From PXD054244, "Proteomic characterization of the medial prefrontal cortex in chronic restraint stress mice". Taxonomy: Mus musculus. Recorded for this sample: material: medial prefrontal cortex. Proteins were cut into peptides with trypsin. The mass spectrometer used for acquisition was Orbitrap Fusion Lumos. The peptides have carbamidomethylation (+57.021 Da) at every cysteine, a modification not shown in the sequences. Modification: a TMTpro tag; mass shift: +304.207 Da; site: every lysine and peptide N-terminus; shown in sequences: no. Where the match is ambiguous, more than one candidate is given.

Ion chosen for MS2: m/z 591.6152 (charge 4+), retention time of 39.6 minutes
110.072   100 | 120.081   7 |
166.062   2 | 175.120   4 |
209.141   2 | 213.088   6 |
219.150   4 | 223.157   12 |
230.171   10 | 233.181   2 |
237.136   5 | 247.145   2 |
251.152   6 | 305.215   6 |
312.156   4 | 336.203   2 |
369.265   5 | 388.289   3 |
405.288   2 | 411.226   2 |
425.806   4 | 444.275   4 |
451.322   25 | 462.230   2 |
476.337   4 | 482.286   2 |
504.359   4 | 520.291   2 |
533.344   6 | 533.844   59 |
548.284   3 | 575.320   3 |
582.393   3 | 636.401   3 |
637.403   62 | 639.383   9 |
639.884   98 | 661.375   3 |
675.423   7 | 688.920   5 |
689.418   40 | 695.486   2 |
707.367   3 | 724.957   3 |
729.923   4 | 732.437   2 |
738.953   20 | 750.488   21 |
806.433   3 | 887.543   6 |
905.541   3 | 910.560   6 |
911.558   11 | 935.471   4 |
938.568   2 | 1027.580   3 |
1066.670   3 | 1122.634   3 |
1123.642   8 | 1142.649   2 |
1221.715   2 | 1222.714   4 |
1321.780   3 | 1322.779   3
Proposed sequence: KITDPDVVHIWK [0.99]
PTMs: only the fixed ones | Molecular formula: C92[13C]21H182N20[15N]6O27 | Explained intensity: 76% | From protein: Plexin-C1 (Plxnc1, Q9QZC2) | Position in protein: 1405-1416 | Species: Mus musculus | Observed mass: 2362.432 Da
Interpreted peaks:
| m/z | ion |
|---|---|
| 110.072 | imm(H) |
| 209.141 | internal VH-CO |
| 213.088 | internal DP |
| 223.157 | internal HI-CO |
| 237.136 | internal VH |
| 251.152 | internal HI |
| 305.215 | intact tag |
| 312.156 | internal PDV |
| 336.203 | internal VVH |
| 369.265 | b1++ |
| 411.226 | internal PDVV |
| 425.806 | b2++ |
| 444.275 | y4++ |
| 451.322 | y1+ |
| 533.844 | b4++ |
| 548.284 | internal PDVVH |
| 637.403 | y2+ |
| 639.884 | b6++ |
| 689.418 | b7++ |
| 738.953 | b8++ |
| 750.488 | y3+ |
| 887.543 | y4+ |
| 1066.670 | b4+ |